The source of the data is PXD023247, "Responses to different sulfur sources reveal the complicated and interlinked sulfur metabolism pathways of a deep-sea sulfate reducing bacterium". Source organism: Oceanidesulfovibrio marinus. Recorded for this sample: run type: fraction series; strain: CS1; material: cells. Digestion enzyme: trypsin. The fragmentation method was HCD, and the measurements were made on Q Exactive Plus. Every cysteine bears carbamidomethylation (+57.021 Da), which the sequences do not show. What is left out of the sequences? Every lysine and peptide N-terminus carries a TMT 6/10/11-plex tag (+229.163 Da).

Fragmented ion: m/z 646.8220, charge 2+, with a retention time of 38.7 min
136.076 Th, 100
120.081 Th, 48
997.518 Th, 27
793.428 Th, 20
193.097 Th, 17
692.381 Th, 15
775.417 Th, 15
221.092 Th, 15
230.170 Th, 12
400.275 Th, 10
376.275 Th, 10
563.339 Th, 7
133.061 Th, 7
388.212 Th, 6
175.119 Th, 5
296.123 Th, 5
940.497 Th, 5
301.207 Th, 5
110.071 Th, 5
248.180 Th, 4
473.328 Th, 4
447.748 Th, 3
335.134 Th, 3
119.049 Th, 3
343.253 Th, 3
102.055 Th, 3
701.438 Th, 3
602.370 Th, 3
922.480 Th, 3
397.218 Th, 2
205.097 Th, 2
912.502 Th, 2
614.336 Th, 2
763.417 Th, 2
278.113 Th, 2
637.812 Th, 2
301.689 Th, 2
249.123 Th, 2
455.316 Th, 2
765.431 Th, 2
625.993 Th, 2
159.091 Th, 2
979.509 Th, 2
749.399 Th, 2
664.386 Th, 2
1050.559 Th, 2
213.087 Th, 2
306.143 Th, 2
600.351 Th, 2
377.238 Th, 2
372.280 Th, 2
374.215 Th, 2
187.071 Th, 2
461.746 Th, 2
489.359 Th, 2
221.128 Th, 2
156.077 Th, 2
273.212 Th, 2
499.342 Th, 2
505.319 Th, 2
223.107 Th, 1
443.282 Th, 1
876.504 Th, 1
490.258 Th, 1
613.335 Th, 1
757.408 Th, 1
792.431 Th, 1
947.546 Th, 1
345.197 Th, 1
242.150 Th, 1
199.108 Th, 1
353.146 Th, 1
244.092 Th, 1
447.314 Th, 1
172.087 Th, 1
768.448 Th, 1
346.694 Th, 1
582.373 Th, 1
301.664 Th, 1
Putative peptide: AVYETFGYGG
Estimated confidence: almost certain
Lower-ranked matches: none
Molecular formula: C58[13C]4H86N11[15N]O18
Calculated monoisotopic mass: 1291.6288 Da
Error: +0.5 ppm
Source protein: ATP synthase subunit alpha (atpA, A0A6P1ZCJ8)
Position in protein: 508-517
Stretches of unproven order: none
Peak identities: 136.076 immonium Y, 120.081 immonium F, 997.518 b7, 793.428 b5, 193.097 GY-CO internal, 692.381 b4, 775.417 b5-H2O, 221.092 GY internal, 230.170 intact tag, 400.275 b2, 563.339 b3, 133.061 y2, 296.123 y3, 940.497 b6, 301.207 b1, 335.134 y4-H2O, 102.055 immonium E, 922.480 b6-H2O, 205.097 FG internal, 912.502 a6, 278.113 y3-H2O, 637.812 parent-H2O^2, 249.123 TF internal, 765.431 a5, 979.509 b7-H2O, 664.386 a4, 306.143 TFG internal, 372.280 a2, 221.128 TF-CO internal, 273.212 a1, 353.146 y4